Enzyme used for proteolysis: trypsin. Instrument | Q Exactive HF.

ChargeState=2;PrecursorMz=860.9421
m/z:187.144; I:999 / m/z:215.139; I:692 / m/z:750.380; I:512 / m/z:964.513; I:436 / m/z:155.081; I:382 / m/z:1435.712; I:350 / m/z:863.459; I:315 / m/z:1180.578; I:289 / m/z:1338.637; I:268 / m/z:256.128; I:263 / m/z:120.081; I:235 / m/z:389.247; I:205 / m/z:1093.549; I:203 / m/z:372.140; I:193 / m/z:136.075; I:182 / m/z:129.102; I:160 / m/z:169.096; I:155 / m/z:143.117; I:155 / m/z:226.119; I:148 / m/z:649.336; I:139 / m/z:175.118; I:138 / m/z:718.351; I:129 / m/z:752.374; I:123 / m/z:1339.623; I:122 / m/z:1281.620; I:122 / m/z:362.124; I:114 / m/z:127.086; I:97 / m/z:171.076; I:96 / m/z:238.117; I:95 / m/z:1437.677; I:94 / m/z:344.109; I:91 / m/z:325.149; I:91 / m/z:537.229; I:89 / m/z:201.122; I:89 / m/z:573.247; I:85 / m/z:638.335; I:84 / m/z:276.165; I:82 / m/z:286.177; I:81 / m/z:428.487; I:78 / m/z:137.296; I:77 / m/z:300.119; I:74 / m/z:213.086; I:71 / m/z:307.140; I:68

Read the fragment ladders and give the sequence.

Given a precursor m/z of 860.9421 and a charge of 2+, the neutral mass equals 1719.870 Da.

y series, C-terminal residue first, counted from water plus a proton (19.018):
y1 175.118: +156.100 = R
y2 276.165: +101.047 = T
y3 389.247: +113.082 = L/I
y5 649.336: +260.089 = a gap consistent with E + M
y6 750.380: +101.044 = T
y7 863.459: +113.079 = L/I
y8 964.513: +101.054 = T
y9 1093.549: +129.036 = E
y10 1180.578: +87.029 = S
y11 1281.620: +101.042 = T
y12 1338.637: +57.017 = G
From the final y ion to the whole peptide (MH+): 382.24 = an unresolved gap

Reading the b ions from the N-terminus, with a proton (1.007) as the start:
b2 215.139: +214.132 = a gap consistent with L/I + T
b3 286.177: +71.038 = A

Joining the ladders at b 286.177 and y 1338.637: 97.07 = P

So far the sequence reads [gap 214.132]APGTSETLT[gap 260.089]LTR, with masses in place of the unread parts. Any L could be I.

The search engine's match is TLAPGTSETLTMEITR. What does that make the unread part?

- TL: calculated 214.132, observed 214.132
- ME: calculated 260.083, observed 260.089
Peptide mass: 1719.871 Da (calculated).

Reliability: 0.99
Labelled peaks: 127.086 = int(PG-CO) | 155.081 = int(PG) | 169.096 = int(AP) | 175.118 = y(1) | 187.144 = a(2) | 215.139 = b(2) | 226.119 = int(APG) | 238.117 = int(PGT-H2O) | 256.128 = int(PGT) | 276.165 = y(2) | 286.177 = b(3) | 389.247 = y(3) | 573.247 = int(PGTSET) | 649.336 = y(5) | 718.351 = y(13)++ | 750.380 = y(6) | 863.459 = y(7) | 964.513 = y(8) | 1093.549 = y(9) | 1180.578 = y(10) | 1281.620 = y(11) | 1338.637 = y(12) | 1435.712 = y(13)